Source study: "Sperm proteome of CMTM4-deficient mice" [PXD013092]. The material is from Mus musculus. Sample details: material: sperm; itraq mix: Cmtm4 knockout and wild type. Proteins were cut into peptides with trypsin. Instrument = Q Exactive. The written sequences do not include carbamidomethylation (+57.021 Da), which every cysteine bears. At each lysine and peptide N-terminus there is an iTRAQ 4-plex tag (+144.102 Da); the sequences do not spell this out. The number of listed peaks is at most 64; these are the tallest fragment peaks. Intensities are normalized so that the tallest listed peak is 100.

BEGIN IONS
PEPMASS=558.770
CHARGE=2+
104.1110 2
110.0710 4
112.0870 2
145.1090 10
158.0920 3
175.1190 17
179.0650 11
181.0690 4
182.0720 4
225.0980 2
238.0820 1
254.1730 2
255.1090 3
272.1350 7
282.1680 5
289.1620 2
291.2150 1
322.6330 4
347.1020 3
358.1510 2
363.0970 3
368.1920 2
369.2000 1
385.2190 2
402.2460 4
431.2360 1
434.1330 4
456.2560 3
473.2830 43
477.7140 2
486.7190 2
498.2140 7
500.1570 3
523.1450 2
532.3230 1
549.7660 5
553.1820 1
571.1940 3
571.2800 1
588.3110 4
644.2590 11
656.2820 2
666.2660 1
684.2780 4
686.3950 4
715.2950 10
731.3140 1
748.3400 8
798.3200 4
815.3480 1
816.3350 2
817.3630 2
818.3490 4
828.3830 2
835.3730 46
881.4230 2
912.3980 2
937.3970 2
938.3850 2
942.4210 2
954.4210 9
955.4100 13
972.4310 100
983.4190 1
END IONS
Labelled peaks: {"y1": 175.1190, "y2": 289.1620, "y3": 402.2460, "y4": 473.2830, "y5": 588.3110, "y6": 748.3400, "y7": 835.3730, "b1": 282.1680, "b2": 369.2000, "b4": 644.2590, "b4²⁺": 322.6330, "b5": 715.2950, "b5²⁺": 358.1510, "b6": 828.3830, "b7": 942.4210, "y1-NH3": 158.0920, "y2-NH3": 272.1350, "y3-NH3": 385.2190, "y4-NH3": 456.2560, "y5-NH3": 571.2800, "y6-NH3": 731.3140, "y7-H2O": 817.3630, "y7-NH3": 818.3490, "a1": 254.1730, "prec-H2O²⁺": 549.7660, "int. CDA": 347.1020, "int. SCD": 363.0970, "int. SCDA": 434.1330, "Imm-H": 110.0710, "Imm-R-NH3": 112.0870, "whole tag": 145.1090}
Top candidate: HSCDALNR (99%)
Chemical formula: C41[13C]3H73N16[15N]O15S
Explained intensity: 52%
Backbone bonds with an ion: 7 of 7
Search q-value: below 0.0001
Observed mass: 1115.525 Da